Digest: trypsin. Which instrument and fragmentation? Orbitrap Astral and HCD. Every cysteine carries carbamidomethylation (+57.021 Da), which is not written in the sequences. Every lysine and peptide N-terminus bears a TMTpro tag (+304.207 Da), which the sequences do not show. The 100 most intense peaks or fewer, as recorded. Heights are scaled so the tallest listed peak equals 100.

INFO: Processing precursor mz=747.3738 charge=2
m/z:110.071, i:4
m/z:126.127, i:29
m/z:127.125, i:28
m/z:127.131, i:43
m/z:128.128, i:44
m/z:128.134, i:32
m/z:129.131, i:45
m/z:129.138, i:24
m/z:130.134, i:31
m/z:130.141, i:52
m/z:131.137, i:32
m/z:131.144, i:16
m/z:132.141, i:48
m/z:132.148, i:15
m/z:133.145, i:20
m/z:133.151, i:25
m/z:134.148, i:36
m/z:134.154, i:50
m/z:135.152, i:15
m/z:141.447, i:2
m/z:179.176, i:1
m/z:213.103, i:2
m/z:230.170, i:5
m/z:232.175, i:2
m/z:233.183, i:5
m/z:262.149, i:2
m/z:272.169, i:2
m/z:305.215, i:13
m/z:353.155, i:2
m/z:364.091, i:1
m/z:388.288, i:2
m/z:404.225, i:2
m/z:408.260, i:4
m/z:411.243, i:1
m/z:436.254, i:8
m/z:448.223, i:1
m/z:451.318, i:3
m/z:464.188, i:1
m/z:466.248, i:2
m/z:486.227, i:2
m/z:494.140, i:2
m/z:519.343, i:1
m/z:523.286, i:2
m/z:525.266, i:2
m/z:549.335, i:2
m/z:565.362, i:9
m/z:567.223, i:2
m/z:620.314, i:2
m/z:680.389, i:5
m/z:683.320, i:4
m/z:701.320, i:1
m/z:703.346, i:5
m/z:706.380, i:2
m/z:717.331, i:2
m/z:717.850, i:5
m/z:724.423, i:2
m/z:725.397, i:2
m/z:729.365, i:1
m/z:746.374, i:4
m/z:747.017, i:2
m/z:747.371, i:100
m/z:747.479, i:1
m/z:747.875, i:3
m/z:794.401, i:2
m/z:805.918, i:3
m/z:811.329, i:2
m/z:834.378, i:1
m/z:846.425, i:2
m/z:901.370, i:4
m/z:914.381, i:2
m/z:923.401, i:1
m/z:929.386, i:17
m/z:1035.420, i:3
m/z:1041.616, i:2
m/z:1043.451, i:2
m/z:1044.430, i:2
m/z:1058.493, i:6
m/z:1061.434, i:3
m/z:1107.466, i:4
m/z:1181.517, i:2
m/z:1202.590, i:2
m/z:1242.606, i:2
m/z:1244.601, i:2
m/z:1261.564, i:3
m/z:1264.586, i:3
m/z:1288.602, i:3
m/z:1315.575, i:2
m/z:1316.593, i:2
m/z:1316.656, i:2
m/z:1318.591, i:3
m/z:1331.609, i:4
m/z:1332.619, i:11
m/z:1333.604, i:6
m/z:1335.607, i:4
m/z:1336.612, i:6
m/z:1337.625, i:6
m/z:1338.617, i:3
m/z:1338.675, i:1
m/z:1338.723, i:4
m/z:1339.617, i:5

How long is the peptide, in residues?
7 residues in total.

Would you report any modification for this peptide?
No, none to report.

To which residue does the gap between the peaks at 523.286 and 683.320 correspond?
The separation is 160.034, consistent with cysteine (C) with carbamidomethylation at residue mass 160.031.

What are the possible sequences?
MSCMDNK
Reliability: confident

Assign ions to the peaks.
m/z 126.127: tag reporter
m/z 127.125: tag reporter
m/z 127.131: tag reporter
m/z 128.128: tag reporter
m/z 128.134: tag reporter
m/z 129.131: tag reporter
m/z 129.138: tag reporter
m/z 130.134: tag reporter
m/z 130.141: tag reporter
m/z 131.137: tag reporter
m/z 131.144: tag reporter
m/z 132.141: tag reporter
m/z 132.148: tag reporter
m/z 133.145: tag reporter
m/z 133.151: tag reporter
m/z 134.148: tag reporter
m/z 134.154: tag reporter
m/z 135.152: tag reporter
m/z 305.215: cleaved tag
m/z 408.260: a1
m/z 436.254: b1
m/z 451.318: y1
m/z 494.140: int. SCMD
m/z 523.286: b2
m/z 565.362: y2
m/z 680.389: y3
m/z 683.320: b3
m/z 747.371: prec^2
m/z 747.875: prec^2 iso1
m/z 794.401: y4-NH3
m/z 929.386: b5
m/z 1058.493: y6

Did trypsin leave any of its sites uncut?
None present.